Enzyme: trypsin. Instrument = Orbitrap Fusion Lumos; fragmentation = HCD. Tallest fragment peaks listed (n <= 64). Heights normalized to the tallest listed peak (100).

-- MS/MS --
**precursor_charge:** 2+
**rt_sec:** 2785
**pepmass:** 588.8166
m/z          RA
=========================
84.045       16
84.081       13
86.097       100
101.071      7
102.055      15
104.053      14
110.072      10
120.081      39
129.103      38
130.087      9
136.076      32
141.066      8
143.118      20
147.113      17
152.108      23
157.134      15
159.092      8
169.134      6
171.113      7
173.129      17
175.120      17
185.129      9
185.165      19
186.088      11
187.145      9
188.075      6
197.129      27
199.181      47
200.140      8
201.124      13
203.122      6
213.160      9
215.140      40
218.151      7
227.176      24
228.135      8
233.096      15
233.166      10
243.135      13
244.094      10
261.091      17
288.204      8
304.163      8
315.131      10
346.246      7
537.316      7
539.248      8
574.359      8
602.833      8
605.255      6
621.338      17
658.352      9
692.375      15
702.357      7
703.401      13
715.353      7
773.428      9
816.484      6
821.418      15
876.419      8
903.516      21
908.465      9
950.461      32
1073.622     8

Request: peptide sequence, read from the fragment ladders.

The precursor is at m/z 588.8166, its charge is 2+, and its neutral mass is 1175.619 Da.

Here is the y series, read from the C-terminus and starting from water plus a proton (19.018):
y1 175.120: +156.102 = R
y2 288.204: +113.084 = L/I
y? 621.338: +333.134 = a gap (could be F + W, or M(+15.99) + W, in either order)
y? 692.375: +71.037 = A
y? 821.418: +129.043 = E
y? 950.461: +129.043 = E
Subtract the last y ion from the whole peptide (MH+): 226.16 = perhaps L/I + L/I

Result: [226.16]EEA[333.134]LR, incomplete where a mass is shown. Each L may be isoleucine.

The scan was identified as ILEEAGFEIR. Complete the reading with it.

226.16 Da is IL, whose residues add up to 226.168.
333.134 Da is GFE, whose residues add up to 333.132.
The whole peptide comes to 1175.619 Da, against 1175.619 measured.

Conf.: high, 99%
Peak assignments: 84.045 [E-H2O immonium] | 86.097 [L/I immonium] | 102.055 [E immonium] | 120.081 [F immonium] | 175.120 [y1] | 199.181 [a2] | 227.176 [b2] | 288.204 [y2] | 621.338 [y5] | 692.375 [y6] | 821.418 [y7] | 950.461 [y8]